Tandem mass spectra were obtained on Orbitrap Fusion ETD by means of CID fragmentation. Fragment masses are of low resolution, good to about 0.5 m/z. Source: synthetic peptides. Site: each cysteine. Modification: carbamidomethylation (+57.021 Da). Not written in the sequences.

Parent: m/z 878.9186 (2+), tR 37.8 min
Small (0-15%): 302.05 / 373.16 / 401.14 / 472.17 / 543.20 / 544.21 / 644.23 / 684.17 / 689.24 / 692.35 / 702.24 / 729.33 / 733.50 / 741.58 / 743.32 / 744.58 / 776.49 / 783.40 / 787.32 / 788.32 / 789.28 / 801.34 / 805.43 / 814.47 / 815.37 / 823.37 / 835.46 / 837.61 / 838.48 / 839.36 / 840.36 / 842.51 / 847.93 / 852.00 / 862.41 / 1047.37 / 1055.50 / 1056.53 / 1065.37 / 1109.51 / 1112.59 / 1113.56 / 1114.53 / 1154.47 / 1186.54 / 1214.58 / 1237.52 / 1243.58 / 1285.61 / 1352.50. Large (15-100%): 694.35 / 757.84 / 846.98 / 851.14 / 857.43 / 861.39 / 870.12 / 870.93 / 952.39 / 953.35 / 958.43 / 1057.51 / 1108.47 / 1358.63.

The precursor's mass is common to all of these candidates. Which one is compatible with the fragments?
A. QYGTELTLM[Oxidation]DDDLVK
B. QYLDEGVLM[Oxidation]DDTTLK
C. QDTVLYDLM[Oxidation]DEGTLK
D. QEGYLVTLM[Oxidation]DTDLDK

Candidate B.

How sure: 99%
Peak labels:
689.24  b6-17
692.35  y6
733.50  y13(2+)
787.32  b7-18
788.32  b7-17
789.28  b7-17+i
805.43  b7
815.37  y14(2+)
839.36  y7
840.36  y7+i
870.12  prec-18(2+)
952.39  y8
953.35  y8+i
1047.37  b9-18
1065.37  b9
1108.47  y10
1109.51  y10+i
1237.52  y11
1352.50  y12